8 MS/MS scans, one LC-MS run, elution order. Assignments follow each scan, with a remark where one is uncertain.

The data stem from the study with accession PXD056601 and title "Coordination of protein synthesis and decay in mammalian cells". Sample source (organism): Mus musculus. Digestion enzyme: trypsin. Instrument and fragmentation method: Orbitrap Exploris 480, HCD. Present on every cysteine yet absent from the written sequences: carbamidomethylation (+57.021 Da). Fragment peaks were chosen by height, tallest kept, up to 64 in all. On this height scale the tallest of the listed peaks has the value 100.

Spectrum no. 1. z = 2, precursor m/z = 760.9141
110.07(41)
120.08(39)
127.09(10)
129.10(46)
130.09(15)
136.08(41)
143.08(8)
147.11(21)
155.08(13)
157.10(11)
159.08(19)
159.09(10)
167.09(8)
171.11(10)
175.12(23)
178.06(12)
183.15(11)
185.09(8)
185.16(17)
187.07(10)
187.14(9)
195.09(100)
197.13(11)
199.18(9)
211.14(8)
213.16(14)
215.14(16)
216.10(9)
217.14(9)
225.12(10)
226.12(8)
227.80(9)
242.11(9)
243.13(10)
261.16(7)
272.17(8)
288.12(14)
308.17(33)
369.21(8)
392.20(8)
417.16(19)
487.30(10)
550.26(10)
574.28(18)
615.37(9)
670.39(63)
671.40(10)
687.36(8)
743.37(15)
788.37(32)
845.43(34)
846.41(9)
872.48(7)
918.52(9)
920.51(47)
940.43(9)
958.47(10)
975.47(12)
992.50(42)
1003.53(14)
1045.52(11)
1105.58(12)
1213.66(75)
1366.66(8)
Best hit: GHIPLAFDPTSIPR - 0.90
Bonds covered: 6 of 13; Precursor neutral mass: 1519.814 Da
Marked peaks:
110.07(41) immonium H
120.08(39) immonium F
127.09(10) none
129.10(46) none
130.09(15) none
136.08(41) none
143.08(8) none
147.11(21) none
155.08(13) none
157.10(11) none
159.08(19) none
159.09(10) none
167.09(8) a2
171.11(10) none
175.12(23) y1
178.06(12) none
183.15(11) none
185.09(8) none
185.16(17) none
187.07(10) none
187.14(9) none
195.09(100) b2
197.13(11) none
199.18(9) none
211.14(8) none
213.16(14) none
215.14(16) none
216.10(9) none
217.14(9) none
225.12(10) none
226.12(8) none
227.80(9) none
242.11(9) none
243.13(10) none
261.16(7) none
272.17(8) y2
288.12(14) none
308.17(33) b3
369.21(8) none
392.20(8) none
417.16(19) none
487.30(10) none
550.26(10) none
574.28(18) none
615.37(9) none
670.39(63) y6
671.40(10) none
687.36(8) none
743.37(15) none
788.37(32) none
845.43(34) none
846.41(9) none
872.48(7) none
918.52(9) none
920.51(47) none
940.43(9) none
958.47(10) none
975.47(12) none
992.50(42) none
1003.53(14) y9
1045.52(11) none
1105.58(12) none
1213.66(75) y11
1366.66(8) none

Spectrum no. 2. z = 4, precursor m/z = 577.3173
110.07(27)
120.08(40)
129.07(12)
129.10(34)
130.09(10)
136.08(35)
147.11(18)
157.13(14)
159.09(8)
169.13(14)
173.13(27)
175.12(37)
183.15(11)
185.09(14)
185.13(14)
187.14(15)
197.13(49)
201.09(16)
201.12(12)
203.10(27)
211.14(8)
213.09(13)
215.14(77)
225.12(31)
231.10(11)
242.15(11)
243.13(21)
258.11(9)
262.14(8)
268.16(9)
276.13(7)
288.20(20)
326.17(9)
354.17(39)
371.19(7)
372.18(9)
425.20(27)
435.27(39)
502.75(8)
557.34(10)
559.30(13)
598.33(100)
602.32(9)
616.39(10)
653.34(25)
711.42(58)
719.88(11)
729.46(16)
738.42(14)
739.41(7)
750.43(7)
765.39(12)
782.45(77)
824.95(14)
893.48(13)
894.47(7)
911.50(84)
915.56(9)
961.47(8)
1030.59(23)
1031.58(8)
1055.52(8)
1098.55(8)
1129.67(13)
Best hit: IATLQMPLLNLHLDVKEDDK - 0.90
Bonds covered: 7 of 19; Precursor neutral mass: 2305.240 Da
Marked peaks:
110.07(27) immonium H
120.08(40) none
129.07(12) none
129.10(34) y1-H2O
130.09(10) y1-NH3
136.08(35) none
147.11(18) y1
157.13(14) a2
159.09(8) none
169.13(14) none
173.13(27) none
175.12(37) none
183.15(11) none
185.09(14) none
185.13(14) b2
187.14(15) none
197.13(49) none
201.09(16) none
201.12(12) none
203.10(27) none
211.14(8) none
213.09(13) none
215.14(77) none
225.12(31) none
231.10(11) none
242.15(11) none
243.13(21) none
258.11(9) none
262.14(8) y2
268.16(9) b3-H2O
276.13(7) none
288.20(20) none
326.17(9) none
354.17(39) none
371.19(7) none
372.18(9) none
425.20(27) none
435.27(39) none
502.75(8) none
557.34(10) none
559.30(13) none
598.33(100) none
602.32(9) none
616.39(10) none
653.34(25) none
711.42(58) none
719.88(11) y12^2
729.46(16) none
738.42(14) none
739.41(7) none
750.43(7) none
765.39(12) none
782.45(77) none
824.95(14) y14^2
893.48(13) none
894.47(7) none
911.50(84) none
915.56(9) none
961.47(8) y8
1030.59(23) none
1031.58(8) none
1055.52(8) none
1098.55(8) y9
1129.67(13) none

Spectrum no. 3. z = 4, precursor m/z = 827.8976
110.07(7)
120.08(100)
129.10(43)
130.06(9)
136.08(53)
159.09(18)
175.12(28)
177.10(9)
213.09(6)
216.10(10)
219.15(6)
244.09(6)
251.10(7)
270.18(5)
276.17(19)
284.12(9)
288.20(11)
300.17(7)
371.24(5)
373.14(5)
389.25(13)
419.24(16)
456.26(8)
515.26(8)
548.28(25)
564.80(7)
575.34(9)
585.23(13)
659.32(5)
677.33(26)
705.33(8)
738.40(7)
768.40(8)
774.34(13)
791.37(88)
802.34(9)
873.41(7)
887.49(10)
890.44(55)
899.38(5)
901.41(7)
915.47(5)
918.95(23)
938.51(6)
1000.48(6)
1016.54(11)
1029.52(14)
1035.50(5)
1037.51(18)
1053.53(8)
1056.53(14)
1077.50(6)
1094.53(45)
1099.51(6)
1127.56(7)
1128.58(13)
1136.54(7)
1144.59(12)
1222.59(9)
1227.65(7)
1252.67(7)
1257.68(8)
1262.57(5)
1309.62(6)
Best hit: FKLWYTVDKAPDAWDYSQGFVNEEMIR - 0.98
Bonds covered: 20 of 26; Precursor neutral mass: 3307.561 Da
Marked peaks:
110.07(7) none
120.08(100) immonium F
129.10(43) none
130.06(9) none
136.08(53) immonium Y
159.09(18) immonium W
175.12(28) y1
177.10(9) none
213.09(6) PD internal
216.10(10) SQ internal
219.15(6) none
244.09(6) NE internal
251.10(7) YS internal
270.18(5) none
276.17(19) b2
284.12(9) APD internal
288.20(11) y2
300.17(7) LW internal
371.24(5) b3-H2O
373.14(5) NEE internal
389.25(13) b3
419.24(16) y3
456.26(8) none
515.26(8) none
548.28(25) y4
564.80(7) none
575.34(9) b4
585.23(13) PDAWD internal
659.32(5) y5-H2O
677.33(26) y5
705.33(8) none
738.40(7) b5
768.40(8) b13^2
774.34(13) y6-NH3
791.37(88) y6
802.34(9) none
873.41(7) y7-NH3
887.49(10) none
890.44(55) y7
899.38(5) none
901.41(7) none
915.47(5) none
918.95(23) b15^2
938.51(6) b7
1000.48(6) b16^2
1016.54(11) none
1029.52(14) none
1035.50(5) none
1037.51(18) y8
1053.53(8) b8
1056.53(14) none
1077.50(6) y9-NH3
1094.53(45) y9
1099.51(6) b18-NH3^2
1127.56(7) none
1128.58(13) none
1136.54(7) b19^2
1144.59(12) none
1222.59(9) y10
1227.65(7) none
1252.67(7) b10
1257.68(8) none
1262.57(5) none
1309.62(6) y11
Likely also present: SVYAHFPINVVIQENGSLVEIR, charge 3, m/z 828.78; its peaks: b6 705.33, y8 887.49, b8 915.47, y9 1016.54, b9 1029.52, b10 1128.58, y10 1144.59, b11 1227.65, y11 1257.68

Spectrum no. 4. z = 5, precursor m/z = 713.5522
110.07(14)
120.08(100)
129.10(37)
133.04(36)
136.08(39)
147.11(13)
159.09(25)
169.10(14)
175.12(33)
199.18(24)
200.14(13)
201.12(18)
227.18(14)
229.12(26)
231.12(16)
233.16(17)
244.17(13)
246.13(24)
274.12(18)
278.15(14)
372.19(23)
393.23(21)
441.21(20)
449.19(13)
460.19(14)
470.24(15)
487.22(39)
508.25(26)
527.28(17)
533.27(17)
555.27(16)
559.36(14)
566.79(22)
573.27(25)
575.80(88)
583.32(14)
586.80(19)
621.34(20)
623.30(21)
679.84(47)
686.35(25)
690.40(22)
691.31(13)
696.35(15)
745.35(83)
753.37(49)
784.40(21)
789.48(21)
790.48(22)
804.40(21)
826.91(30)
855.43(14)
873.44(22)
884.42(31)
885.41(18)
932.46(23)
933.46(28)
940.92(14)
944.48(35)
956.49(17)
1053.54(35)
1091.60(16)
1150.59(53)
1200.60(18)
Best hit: CLGELICTLNAANVPAGTEVVCAPPTAYIDFAR - 0.90
Bonds covered: 13 of 32; Precursor neutral mass: 3562.725 Da
Marked peaks:
110.07(14) none
120.08(100) immonium F
129.10(37) none
133.04(36) a1
136.08(39) immonium Y
147.11(13) none
159.09(25) none
169.10(14) PA internal
175.12(33) y1
199.18(24) LI-CO internal
200.14(13) none
201.12(18) EV-CO internal
227.18(14) LI internal
229.12(26) EV internal
231.12(16) none
233.16(17) none
244.17(13) none
246.13(24) a2
274.12(18) b2
278.15(14) none
372.19(23) none
393.23(21) y3
441.21(20) none
449.19(13) none
460.19(14) b4
470.24(15) y8-NH3^2
487.22(39) none
508.25(26) y4
527.28(17) y9^2
533.27(17) none
555.27(16) b5-H2O
559.36(14) none
566.79(22) y10-H2O^2
573.27(25) b5
575.80(88) y10^2
583.32(14) none
586.80(19) none
621.34(20) y5
623.30(21) none
679.84(47) none
686.35(25) b6
690.40(22) none
691.31(13) none
696.35(15) none
745.35(83) none
753.37(49) none
784.40(21) y6
789.48(21) none
790.48(22) none
804.40(21) none
826.91(30) none
855.43(14) y7
873.44(22) none
884.42(31) none
885.41(18) none
932.46(23) none
933.46(28) none
940.92(14) none
944.48(35) none
956.49(17) y8
1053.54(35) y9
1091.60(16) none
1150.59(53) y10
1200.60(18) none

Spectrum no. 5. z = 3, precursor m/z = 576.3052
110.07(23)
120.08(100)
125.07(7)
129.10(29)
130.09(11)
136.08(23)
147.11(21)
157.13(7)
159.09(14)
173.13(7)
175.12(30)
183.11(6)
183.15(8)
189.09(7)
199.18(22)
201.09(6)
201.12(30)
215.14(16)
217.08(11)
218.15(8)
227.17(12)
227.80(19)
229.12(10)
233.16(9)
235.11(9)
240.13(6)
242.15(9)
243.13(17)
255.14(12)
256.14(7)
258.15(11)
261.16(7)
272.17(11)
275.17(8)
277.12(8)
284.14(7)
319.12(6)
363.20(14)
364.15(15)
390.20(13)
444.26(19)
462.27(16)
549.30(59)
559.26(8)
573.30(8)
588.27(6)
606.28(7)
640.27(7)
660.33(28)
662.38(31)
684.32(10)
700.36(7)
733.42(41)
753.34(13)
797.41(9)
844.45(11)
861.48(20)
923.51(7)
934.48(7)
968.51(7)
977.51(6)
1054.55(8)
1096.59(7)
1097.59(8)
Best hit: IEFSEFIQALSVTSR - 0.99
Bonds covered: 11 of 14; Precursor neutral mass: 1725.894 Da
Marked peaks:
110.07(23) none
120.08(100) immonium F
125.07(7) none
129.10(29) none
130.09(11) none
136.08(23) none
147.11(21) none
157.13(7) none
159.09(14) none
173.13(7) LS-CO internal
175.12(30) y1
183.11(6) LS-H2O internal
183.15(8) none
189.09(7) TS internal
199.18(22) none
201.09(6) none
201.12(30) LS internal
215.14(16) a2
217.08(11) SE internal
218.15(8) none
227.17(12) none
227.80(19) none
229.12(10) none
233.16(9) FI-CO internal
235.11(9) FS internal
240.13(6) none
242.15(9) IQ internal
243.13(17) b2
255.14(12) none
256.14(7) none
258.15(11) none
261.16(7) FI internal
272.17(11) none
275.17(8) none
277.12(8) EF internal
284.14(7) none
319.12(6) none
363.20(14) y3
364.15(15) EFS internal
390.20(13) b3
444.26(19) y4-H2O
462.27(16) y4
549.30(59) y5
559.26(8) none
573.30(8) none
588.27(6) b5-H2O
606.28(7) b5
640.27(7) none
660.33(28) none
662.38(31) y6
684.32(10) none
700.36(7) none
733.42(41) y7
753.34(13) b6
797.41(9) none
844.45(11) y8-NH3
861.48(20) y8
923.51(7) none
934.48(7) none
968.51(7) none
977.51(6) none
1054.55(8) none
1096.59(7) none
1097.59(8) none

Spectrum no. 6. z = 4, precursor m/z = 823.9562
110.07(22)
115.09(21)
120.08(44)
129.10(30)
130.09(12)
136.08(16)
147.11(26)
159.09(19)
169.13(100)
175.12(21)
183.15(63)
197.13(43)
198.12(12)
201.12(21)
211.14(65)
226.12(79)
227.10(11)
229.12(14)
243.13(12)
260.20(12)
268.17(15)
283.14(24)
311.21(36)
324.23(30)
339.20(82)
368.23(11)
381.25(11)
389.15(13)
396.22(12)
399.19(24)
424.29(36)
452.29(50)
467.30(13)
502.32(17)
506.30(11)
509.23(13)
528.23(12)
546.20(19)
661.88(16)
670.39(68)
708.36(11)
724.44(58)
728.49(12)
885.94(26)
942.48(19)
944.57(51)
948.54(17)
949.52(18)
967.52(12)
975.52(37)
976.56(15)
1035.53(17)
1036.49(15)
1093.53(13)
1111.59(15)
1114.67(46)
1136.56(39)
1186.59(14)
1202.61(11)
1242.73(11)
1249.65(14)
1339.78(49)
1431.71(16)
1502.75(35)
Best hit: GAPIIPVAAKPGGPEAPETEAPQGISELIELLK - 0.90
Bonds covered: 11 of 32; Precursor neutral mass: 3291.796 Da
Marked peaks:
110.07(22) none
115.09(21) none
120.08(44) none
129.10(30) y1-H2O
130.09(12) y1-NH3
136.08(16) none
147.11(26) y1
159.09(19) none
169.13(100) none
175.12(21) none
183.15(63) none
197.13(43) none
198.12(12) a3
201.12(21) none
211.14(65) none
226.12(79) b3
227.10(11) none
229.12(14) none
243.13(12) none
260.20(12) y2
268.17(15) PVA internal
283.14(24) PQG internal
311.21(36) a4
324.23(30) PII internal
339.20(82) b4
368.23(11) AAKP internal
381.25(11) IPVA internal
389.15(13) none
396.22(12) PQGI internal
399.19(24) APET internal
424.29(36) a5
452.29(50) b5
467.30(13) none
502.32(17) y4
506.30(11) none
509.23(13) PGGPEA internal
528.23(12) PETEA internal
546.20(19) none
661.88(16) y12-NH3^2
670.39(68) y12^2
708.36(11) none
724.44(58) none
728.49(12) y6
885.94(26) none
942.48(19) none
944.57(51) y8
948.54(17) none
949.52(18) none
967.52(12) none
975.52(37) none
976.56(15) none
1035.53(17) none
1036.49(15) none
1093.53(13) none
1111.59(15) none
1114.67(46) y10
1136.56(39) none
1186.59(14) none
1202.61(11) none
1242.73(11) y11
1249.65(14) none
1339.78(49) y12
1431.71(16) none
1502.75(35) none

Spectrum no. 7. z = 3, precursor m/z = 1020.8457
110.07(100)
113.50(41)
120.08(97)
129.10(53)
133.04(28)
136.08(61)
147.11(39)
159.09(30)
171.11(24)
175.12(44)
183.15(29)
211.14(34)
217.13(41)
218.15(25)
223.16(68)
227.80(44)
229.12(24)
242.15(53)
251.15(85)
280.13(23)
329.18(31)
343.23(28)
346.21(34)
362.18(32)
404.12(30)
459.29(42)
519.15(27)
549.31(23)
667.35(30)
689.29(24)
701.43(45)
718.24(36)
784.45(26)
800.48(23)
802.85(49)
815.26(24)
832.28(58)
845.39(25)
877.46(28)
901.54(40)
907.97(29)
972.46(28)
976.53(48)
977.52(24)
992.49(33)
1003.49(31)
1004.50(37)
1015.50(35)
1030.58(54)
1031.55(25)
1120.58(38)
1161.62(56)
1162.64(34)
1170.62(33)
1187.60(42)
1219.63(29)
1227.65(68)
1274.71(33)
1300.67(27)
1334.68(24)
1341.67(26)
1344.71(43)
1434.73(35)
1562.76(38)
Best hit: (ac)-ASPFSGALQLTDLDDFIGPSQNCIKPVK - 0.60; else none of these - 0.40
Precursor neutral mass: 3059.515 Da
Marked peaks:
110.07(100) none
113.50(41) none
120.08(97) immonium F
129.10(53) y1-H2O
133.04(28) immonium C(cam)
136.08(61) none
147.11(39) y1
159.09(30) none
171.11(24) none
175.12(44) none
183.15(29) none
211.14(34) none
217.13(41) none
218.15(25) none
223.16(68) none
227.80(44) none
229.12(24) none
242.15(53) none
251.15(85) none
280.13(23) b3-H2O
329.18(31) none
343.23(28) y3
346.21(34) none
362.18(32) none
404.12(30) none
459.29(42) none
519.15(27) none
549.31(23) none
667.35(30) none
689.29(24) none
701.43(45) none
718.24(36) none
784.45(26) none
800.48(23) none
802.85(49) none
815.26(24) none
832.28(58) none
845.39(25) none
877.46(28) none
901.54(40) none
907.97(29) none
972.46(28) none
976.53(48) none
977.52(24) none
992.49(33) none
1003.49(31) none
1004.50(37) none
1015.50(35) y18-NH3^2
1030.58(54) none
1031.55(25) none
1120.58(38) none
1161.62(56) none
1162.64(34) none
1170.62(33) y10
1187.60(42) none
1219.63(29) none
1227.65(68) y11
1274.71(33) none
1300.67(27) none
1334.68(24) none
1341.67(26) none
1344.71(43) none
1434.73(35) none
1562.76(38) none

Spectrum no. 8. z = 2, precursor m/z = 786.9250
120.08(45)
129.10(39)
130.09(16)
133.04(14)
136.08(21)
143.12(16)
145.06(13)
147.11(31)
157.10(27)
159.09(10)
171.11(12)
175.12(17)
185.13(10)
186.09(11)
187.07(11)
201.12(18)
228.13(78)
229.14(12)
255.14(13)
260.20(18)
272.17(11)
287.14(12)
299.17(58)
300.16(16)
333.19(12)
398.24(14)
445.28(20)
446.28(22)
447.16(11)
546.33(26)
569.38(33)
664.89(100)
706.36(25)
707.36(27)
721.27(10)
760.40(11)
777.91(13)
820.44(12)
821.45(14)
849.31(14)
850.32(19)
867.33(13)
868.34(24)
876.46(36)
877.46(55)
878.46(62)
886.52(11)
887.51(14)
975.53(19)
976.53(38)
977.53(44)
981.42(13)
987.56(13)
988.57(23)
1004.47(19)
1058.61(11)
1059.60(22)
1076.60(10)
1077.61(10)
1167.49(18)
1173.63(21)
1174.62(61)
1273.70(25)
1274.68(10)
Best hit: EDFRDLLDALLPR - 0.60; else none of these - 0.40
Precursor neutral mass: 1571.835 Da
Marked peaks:
120.08(45) immonium F
129.10(39) none
130.09(16) none
133.04(14) none
136.08(21) none
143.12(16) none
145.06(13) none
147.11(31) none
157.10(27) none
159.09(10) none
171.11(12) none
175.12(17) y1
185.13(10) none
186.09(11) none
187.07(11) none
201.12(18) none
228.13(78) none
229.14(12) none
255.14(13) y2-NH3
260.20(18) none
272.17(11) y2
287.14(12) none
299.17(58) none
300.16(16) none
333.19(12) none
398.24(14) none
445.28(20) none
446.28(22) none
447.16(11) none
546.33(26) none
569.38(33) y5
664.89(100) y11^2
706.36(25) none
707.36(27) none
721.27(10) none
760.40(11) none
777.91(13) p-H2O^2
820.44(12) none
821.45(14) none
849.31(14) none
850.32(19) none
867.33(13) none
868.34(24) none
876.46(36) none
877.46(55) none
878.46(62) none
886.52(11) none
887.51(14) none
975.53(19) none
976.53(38) none
977.53(44) none
981.42(13) none
987.56(13) none
988.57(23) none
1004.47(19) b8
1058.61(11) none
1059.60(22) none
1076.60(10) none
1077.61(10) none
1167.49(18) none
1173.63(21) none
1174.62(61) none
1273.70(25) none
1274.68(10) none